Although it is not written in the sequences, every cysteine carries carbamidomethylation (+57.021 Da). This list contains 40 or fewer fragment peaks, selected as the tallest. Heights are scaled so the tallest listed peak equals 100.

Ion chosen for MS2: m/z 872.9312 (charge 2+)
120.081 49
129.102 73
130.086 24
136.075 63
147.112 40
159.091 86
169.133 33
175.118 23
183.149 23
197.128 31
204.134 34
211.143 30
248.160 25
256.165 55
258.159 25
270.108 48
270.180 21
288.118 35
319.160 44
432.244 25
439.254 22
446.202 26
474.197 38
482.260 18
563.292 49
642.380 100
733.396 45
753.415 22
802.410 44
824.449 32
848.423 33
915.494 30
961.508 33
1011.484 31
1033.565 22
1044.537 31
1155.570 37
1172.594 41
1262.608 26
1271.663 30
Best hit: ASEWVQELCPLLDGK (almost certain)
PTMs: only the fixed ones
Backbone bonds with an ion: 11 of 14
Protein match: Alanine--tRNA ligase (AARS, A0A671VHR4)
Protein positions: 924-938
Identified fragments: {"642.380": "y6", "159.091": "W immonium", "129.102": "y1-H2O", "270.108": "b3-H2O", "319.160": "y3", "802.410": "y7", "1172.594": "y10", "147.112": "y1", "474.197": "b4", "1155.570": "y10-NH3", "288.118": "b3", "204.134": "y2", "1044.537": "y9", "211.143": "int PL", "915.494": "y8", "1271.663": "y11", "446.202": "a4", "432.244": "y4", "130.086": "y1-NH3", "183.149": "int PL-CO", "439.254": "int PLLD"}

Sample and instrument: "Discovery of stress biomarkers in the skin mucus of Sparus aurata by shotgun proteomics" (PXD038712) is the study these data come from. Sample species: Sparus aurata. Sample conditions: material: skin mucus; treatment: hypoxia. Proteins were digested with trypsin. Acquisition was done on Q Exactive.